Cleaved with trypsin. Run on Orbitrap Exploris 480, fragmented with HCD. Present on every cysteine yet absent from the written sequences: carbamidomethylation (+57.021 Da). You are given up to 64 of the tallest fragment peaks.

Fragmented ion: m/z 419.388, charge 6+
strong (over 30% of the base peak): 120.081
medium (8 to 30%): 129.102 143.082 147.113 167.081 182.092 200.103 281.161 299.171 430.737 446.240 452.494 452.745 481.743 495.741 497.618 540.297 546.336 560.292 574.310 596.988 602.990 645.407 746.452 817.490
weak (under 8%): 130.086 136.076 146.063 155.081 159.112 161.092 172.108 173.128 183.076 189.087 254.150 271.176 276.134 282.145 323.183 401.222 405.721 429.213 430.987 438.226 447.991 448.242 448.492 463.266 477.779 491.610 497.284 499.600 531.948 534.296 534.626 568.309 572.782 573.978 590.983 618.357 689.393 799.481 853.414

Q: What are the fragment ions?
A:
immonium F	120.08
b3	299.17
y16³⁺	602.99
y1-H2O	129.10
y7	746.45
b2	200.10
y6	645.41
y5	546.34
y8	817.49
b2-H2O	182.09
y1	147.11
y14³⁺	540.30
b3-H2O	281.16
b4	446.24
y13³⁺ iso1	497.62
y1-NH3	130.09
b3-NH3	282.15
internal ST-CO	161.09
y15³⁺	573.98
y13³⁺	497.28
a3	271.18
b4-NH3	429.21
a2	172.11
b2-NH3	183.08
y8-H2O	799.48
y9²⁺	477.78
internal ST	189.09
internal FQ	276.13

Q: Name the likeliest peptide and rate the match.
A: QAVFQMSTEHRELHATVSRVGK 0.99

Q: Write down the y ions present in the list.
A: y1, y5, y6, y7, y8, y9, y13, y14, y15 and y16.

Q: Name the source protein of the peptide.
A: LOW QUALITY PROTEIN: E3 ubiquitin-protein transferase RMND5B-like (LOC113507836, A0A7E5X268), residues 69 to 90 (shared; other genes: 1).

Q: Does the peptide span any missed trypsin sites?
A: n = 2; after R11 and R19.